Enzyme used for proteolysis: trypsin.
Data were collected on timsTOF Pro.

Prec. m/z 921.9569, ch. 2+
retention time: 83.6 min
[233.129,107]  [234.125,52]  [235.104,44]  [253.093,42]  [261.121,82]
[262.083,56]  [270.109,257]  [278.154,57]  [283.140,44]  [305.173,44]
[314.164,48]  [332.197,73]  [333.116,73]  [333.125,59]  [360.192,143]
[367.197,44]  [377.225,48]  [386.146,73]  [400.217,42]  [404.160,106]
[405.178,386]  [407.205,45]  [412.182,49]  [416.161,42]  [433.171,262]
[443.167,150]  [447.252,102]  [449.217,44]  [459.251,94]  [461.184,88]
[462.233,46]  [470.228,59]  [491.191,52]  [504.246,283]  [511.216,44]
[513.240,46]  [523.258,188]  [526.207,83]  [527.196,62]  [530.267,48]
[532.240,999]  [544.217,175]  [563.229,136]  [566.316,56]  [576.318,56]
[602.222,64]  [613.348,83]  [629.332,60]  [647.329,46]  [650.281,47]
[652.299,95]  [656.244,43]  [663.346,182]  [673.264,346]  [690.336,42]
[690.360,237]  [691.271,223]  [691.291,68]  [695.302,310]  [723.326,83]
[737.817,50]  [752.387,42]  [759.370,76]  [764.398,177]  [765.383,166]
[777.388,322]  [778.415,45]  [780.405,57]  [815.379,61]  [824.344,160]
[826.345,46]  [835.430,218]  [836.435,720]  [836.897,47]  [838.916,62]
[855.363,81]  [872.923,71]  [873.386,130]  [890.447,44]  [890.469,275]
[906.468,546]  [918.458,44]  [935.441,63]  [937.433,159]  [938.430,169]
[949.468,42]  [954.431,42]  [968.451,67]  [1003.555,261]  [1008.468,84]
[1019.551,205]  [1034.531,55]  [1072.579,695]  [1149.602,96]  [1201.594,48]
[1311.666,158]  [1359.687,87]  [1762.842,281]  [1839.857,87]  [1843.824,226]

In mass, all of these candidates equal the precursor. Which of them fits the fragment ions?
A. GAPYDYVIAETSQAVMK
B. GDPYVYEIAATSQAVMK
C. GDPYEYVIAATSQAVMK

Answer: B
Matched ions (b and y): 5 for A, 16 for B and 13 for C.

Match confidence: 99%
Peak annotations: 270.109 (b3), 278.154 (y2), 360.192 (y3-NH3), 377.225 (y3), 405.178 (a4), 433.171 (b4), 504.246 (a5), 523.258 (PYVY internal), 532.240 (b5), 576.318 (y5), 647.329 (y12-H2O++), 652.299 (PYVYE internal), 663.346 (y6), 695.302 (b6), 764.398 (y7), 765.383 (PYVYEI internal), 824.344 (b7), 835.430 (y8), 906.468 (y9), 937.433 (b8), 938.430 (b8 M+1), 1008.468 (b9), 1019.551 (y10), 1311.666 (y12)